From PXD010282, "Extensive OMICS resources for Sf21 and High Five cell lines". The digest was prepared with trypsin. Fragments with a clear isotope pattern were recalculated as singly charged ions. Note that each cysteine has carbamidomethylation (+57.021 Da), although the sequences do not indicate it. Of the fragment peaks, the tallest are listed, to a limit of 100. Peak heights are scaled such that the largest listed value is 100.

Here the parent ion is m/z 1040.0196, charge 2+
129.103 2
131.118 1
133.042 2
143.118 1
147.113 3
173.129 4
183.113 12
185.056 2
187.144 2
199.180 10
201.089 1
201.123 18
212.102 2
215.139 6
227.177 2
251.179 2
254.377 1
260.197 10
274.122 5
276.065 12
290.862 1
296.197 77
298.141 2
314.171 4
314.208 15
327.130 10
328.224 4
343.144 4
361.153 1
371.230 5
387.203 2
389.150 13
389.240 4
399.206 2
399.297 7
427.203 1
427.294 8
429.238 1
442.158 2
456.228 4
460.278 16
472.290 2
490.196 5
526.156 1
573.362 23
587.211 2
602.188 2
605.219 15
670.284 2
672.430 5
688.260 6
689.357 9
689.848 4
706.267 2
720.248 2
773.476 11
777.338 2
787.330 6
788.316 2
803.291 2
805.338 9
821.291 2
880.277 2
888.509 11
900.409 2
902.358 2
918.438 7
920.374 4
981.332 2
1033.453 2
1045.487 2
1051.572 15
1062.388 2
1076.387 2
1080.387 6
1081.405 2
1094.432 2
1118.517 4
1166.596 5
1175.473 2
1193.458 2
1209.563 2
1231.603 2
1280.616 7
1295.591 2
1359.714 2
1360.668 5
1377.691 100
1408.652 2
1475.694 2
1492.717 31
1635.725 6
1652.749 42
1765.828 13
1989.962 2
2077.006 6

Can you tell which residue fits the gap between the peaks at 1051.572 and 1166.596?
Peak-to-peak difference 115.024; matches aspartate (D), residue mass 115.027.

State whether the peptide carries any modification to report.
No, there is none to report.

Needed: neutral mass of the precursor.
A neutral mass of 2078.025 Da follows from (m/z − 1.00728) × 2.

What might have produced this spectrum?
VTIICDPNDYDTVIAELK
Assignment confidence: 99%

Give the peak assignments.
129.103: y_1-H2O; 133.042: imm. C(cam); 147.113: y_1; 173.129: a_2; 183.113: b_2-H2O; 187.144: internal-TI-CO; 199.180: internal-II-CO; 201.089: internal-AE; 201.123: b_2; 212.102: internal-PN; 215.139: internal-TI; 227.177: internal-II; 260.197: y_2; 274.122: internal-IC; 276.065: internal-CD; 296.197: b_3-H2O; 314.171: internal-IAE; 314.208: b_3; 327.130: internal-DPN; 328.224: internal-TII; 371.230: y_3-H2O; 389.150: internal-ICD; 389.240: y_3; 399.297: a_4; 427.294: b_4; 429.238: internal-DTVI; 442.158: internal-DPND; 460.278: y_4; 490.196: internal-PNDY; 573.362: y_5; 605.219: internal-PNDYD; 672.430: y_6; 689.357: y_12++; 706.267: internal-PNDYDT; 773.476: y_7; 888.509: y_8; 1051.572: y_9; 1166.596: y_10; 1360.668: y_12-NH3; 1377.691: y_12; 1475.694: y_13-NH3; 1492.717: y_13; 1635.725: y_14-NH3; 1652.749: y_14; 1765.828: y_15

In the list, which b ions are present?
b2, b3 and b4.

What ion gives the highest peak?
m/z 1377.691 = y_12; the last 12 residues (PNDYDTVIAELK), charge 1+.

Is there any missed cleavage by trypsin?
The peptide contains none.